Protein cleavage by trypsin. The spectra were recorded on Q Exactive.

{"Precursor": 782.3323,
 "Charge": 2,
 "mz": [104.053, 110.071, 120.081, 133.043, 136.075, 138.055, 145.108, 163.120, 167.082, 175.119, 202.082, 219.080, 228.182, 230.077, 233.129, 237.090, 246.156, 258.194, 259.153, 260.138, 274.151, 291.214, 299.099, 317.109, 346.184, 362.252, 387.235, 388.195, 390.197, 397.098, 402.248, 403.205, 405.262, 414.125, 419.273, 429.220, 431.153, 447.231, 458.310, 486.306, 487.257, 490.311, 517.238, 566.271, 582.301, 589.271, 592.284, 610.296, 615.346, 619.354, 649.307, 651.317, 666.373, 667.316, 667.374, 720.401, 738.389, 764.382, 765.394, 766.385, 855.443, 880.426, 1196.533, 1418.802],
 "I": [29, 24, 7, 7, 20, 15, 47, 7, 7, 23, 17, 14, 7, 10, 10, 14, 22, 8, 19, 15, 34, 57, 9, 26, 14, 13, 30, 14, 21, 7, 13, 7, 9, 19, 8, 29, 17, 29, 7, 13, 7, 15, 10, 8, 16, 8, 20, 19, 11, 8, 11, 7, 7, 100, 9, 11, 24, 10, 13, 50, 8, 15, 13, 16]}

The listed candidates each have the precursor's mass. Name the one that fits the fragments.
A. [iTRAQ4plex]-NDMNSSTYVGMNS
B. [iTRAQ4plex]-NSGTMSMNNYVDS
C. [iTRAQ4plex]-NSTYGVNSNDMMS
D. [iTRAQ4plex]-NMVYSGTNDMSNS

C - [iTRAQ4plex]-NSTYGVNSNDMMS. The b and y ion matches total 1 for A, 3 for B, 9 for C and 2 for D.

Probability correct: 0.99
Labelled peaks:
- Imm-M, 104.053
- Imm-Y, 136.075
- intact tag, 145.108
- y2-H2O, 219.080
- y2, 237.090
- b1, 259.153
- internal-SND-H2O, 299.099
- internal-SND, 317.109
- b2, 346.184
- b3-H2O, 429.220
- internal-NSND, 431.153
- b3, 447.231
- a4, 582.301
- b4-H2O, 592.284
- b4, 610.296
- b5-H2O, 649.307
- b5, 667.316
- a6, 738.389
- b6, 766.385
- b7, 880.426
- b10, 1196.533